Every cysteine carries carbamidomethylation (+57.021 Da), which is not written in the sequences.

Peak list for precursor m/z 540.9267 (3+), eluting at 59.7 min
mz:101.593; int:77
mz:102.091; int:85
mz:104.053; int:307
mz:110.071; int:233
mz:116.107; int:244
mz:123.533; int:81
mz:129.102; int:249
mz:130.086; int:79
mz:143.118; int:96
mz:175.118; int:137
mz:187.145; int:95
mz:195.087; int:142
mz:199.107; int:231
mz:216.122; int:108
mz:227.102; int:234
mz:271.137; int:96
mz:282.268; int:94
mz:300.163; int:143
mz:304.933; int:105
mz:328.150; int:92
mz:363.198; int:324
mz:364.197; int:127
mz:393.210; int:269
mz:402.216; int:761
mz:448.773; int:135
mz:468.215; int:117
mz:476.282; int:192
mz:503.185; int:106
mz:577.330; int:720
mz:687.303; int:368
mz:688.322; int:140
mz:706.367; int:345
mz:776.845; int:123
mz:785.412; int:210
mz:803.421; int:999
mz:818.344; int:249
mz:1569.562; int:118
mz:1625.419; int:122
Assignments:
- 175.118: y1
- 363.198: y3
- 476.282: y4
- 577.330: y5
- 706.367: y6
- 803.421: y7
- 402.216: y7++
- 300.163: b2
- 687.303: b6
- 818.344: b7
- 785.412: y7-H2O
- 393.210: y7-H2O++
- 468.215: b4-NH3
- 199.107: int PE-CO
- 227.102: int PE
- 328.150: int PET
- 104.053: imm. M
Top candidate: GK(gg)NASDMPETITSR
Estimated confidence: 99%
PTMs: a diglycine remnant of ubiquitin on K2
Monoisotopic mass: 1619.7573 Da
Precursor mass error: +0.6 ppm
Bonds covered: 8 of 13
Protein match: Signal peptide peptidase (HM13, Q8TCT9)
Residues: 60-73
Observed mass: 1619.758 Da

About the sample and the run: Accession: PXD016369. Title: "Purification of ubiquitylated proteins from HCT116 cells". Species: Homo sapiens. Sample details: strain: HCT116; material: cells; health: colon carcinoma; treatment: untreated; dose: 0 M; time: 0 min; extract: di-Gly peptide enrichment of TUBE-captured ubiquitylated proteins. enzyme=trypsin. Note that the instrument was Q Exactive.